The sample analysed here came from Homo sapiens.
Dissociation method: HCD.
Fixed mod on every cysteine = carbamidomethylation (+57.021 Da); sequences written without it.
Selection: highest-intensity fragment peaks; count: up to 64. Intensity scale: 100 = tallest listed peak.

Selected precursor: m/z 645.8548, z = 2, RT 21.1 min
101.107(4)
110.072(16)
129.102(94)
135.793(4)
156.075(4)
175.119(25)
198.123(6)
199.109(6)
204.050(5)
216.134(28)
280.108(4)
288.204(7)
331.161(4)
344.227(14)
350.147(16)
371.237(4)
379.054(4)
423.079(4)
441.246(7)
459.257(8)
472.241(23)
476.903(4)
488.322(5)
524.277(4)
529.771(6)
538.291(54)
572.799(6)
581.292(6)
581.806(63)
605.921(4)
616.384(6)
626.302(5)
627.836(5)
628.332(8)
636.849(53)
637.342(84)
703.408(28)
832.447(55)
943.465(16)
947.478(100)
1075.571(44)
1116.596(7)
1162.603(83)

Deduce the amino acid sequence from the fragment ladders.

With a charge of 2+, the precursor at m/z 645.8548 amounts to 1289.695 Da as a neutral molecule.

y ions, from the C-terminus, starting at water plus a proton (19.018):
y1 175.119: +156.101 = R
y2 288.204: +113.085 = L/I
y4 488.322: +200.118 = maybe L/I + S, or T + V; order not shown
y5 616.384: +128.062 = Q
y6 703.408: +87.024 = S
y7 832.447: +129.039 = E
y8 947.478: +115.031 = D
y9 1075.571: +128.093 = K
y10 1162.603: +87.032 = S
Whole peptide (MH+) minus the last y ion: 128.10 = K

For the b series, read from the N-terminus and start from a proton (1.007):
b2 216.134: +215.127 = maybe K + S; order not shown
b3 344.227: +128.093 = K
b4 459.257: +115.030 = D
b 1116.596: +657.339 = an unread stretch
MH+ less water exceeds the last b ion by 156.10, corresponding to R

Result: KSKDESQ[gap 200.118]LR, incomplete where a mass is shown. Mass does not tell L from I, so L stands for either.

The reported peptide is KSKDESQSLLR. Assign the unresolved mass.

200.118: SL, 200.116 by calculation
The whole peptide comes to 1289.694 Da, against 1289.695 measured.

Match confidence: 0.99
Fragment assignments: 101.107 = a1, 175.119 = y1, 198.123 = b2-H2O, 199.109 = b2-NH3, 216.134 = b2, 288.204 = y2, 331.161 = int SKD, 344.227 = b3, 441.246 = b4-H2O, 459.257 = b4, 488.322 = y4, 529.771 = y9-NH3^2, 538.291 = y9^2, 572.799 = y10-H2O^2, 581.806 = y10^2, 616.384 = y5, 636.849 = precursor-H2O^2, 637.342 = precursor-NH3^2, 703.408 = y6, 832.447 = y7, 947.478 = y8, 1075.571 = y9, 1116.596 = b10, 1162.603 = y10